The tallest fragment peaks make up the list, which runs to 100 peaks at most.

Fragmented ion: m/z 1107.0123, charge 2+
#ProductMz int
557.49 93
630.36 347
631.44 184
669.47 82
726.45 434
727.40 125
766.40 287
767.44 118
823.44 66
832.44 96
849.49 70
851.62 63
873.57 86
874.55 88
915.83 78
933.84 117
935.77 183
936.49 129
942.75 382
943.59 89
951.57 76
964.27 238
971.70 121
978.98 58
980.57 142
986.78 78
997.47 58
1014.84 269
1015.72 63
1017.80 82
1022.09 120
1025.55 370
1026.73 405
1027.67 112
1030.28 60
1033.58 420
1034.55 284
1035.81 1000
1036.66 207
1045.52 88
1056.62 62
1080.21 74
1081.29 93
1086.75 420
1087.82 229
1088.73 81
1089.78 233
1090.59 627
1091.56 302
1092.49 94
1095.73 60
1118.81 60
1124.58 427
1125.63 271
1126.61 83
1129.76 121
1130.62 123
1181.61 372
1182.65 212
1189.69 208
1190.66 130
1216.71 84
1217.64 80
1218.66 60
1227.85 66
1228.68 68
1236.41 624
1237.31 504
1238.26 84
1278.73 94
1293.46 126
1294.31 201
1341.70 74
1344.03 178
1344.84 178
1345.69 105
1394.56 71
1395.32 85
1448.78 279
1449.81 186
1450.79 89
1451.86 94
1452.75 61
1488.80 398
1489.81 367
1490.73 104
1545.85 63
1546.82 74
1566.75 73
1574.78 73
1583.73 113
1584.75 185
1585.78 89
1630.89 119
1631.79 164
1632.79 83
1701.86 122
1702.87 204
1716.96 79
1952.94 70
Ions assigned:
630.36	y(6)
631.44	y(6) iso1
669.47	a(9)
726.45	a(10)
873.57	y(9)
980.57	b(13)-NH3
986.78	y(23)^2+
997.47	b(13)
1022.09	y(24)^2+
1045.52	y(11)
1216.71	y(13)
1217.64	y(13) iso1
1566.75	b(20)-NH3
1583.73	b(20)
1630.89	y(19)
1701.86	y(20)
First choice: GLAAAQAGGGGGEGNGDGGEPATVSR
Estimated probability: 0.90
Elemental formula: C87H141N31O37
Calculated mass: 2212.0105 Da
Precursor mass error: -0.2 ppm
Share of listed intensity explained: 13%
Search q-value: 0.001
From protein: Pseudouridine synthase RsuA/RluA-like domain-containing protein (CHLRE_07g346750v5, A0A2K3DKZ4)
Precursor neutral mass: 2212.010 Da

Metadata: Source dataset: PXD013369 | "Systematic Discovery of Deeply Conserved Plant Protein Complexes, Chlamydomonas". The origin of the sample is Chlamydomonas reinhardtii. Conditions of this sample: run type: fraction series; strain: UTEX 2337 (cell wall-less); material: whole cells; extract: nuclear extract (CelLytic PN kit); method: size exclusion fractionation (BioSep-SEC-s4000), Orbitrap Fusion; fraction: 27. Digestion: trypsin. The fragment scans are low resolution (about ±0.5 m/z).